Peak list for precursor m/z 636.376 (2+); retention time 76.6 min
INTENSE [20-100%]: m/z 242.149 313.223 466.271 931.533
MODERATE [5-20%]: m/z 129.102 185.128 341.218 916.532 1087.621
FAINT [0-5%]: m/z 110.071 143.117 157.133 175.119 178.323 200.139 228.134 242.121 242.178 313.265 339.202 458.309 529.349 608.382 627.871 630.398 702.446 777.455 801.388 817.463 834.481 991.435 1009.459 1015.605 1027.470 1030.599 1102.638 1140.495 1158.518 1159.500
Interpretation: IAGVPGFTAGILR, very strong
PTMs: none
Calculated mass: 1270.7398 Da
Measured neutral mass: 1270.737 Da
Peptide ends: one end was not made by the enzyme
Assignments:
931.533  y9
313.223  a4
242.149  b3
466.271  y9 2+
341.218  b4
185.128  b2
1087.621  y11
834.481  y8
157.133  a2
228.134  internal AGV
630.398  y6
175.119  y1
458.309  y4
1030.599  y10
777.455  y7
529.349  y5

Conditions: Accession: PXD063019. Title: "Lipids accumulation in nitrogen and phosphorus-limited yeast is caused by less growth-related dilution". The study's record names Yarrowia lipolytica and Rhodotorula toruloides. Experimental condition: strain: IFO0880; material: cells; method: label-free data-dependent acquisition, Orbitrap Fusion Lumos. Proteins were proteolysed with trypsin. Fragmentation technique: HCD.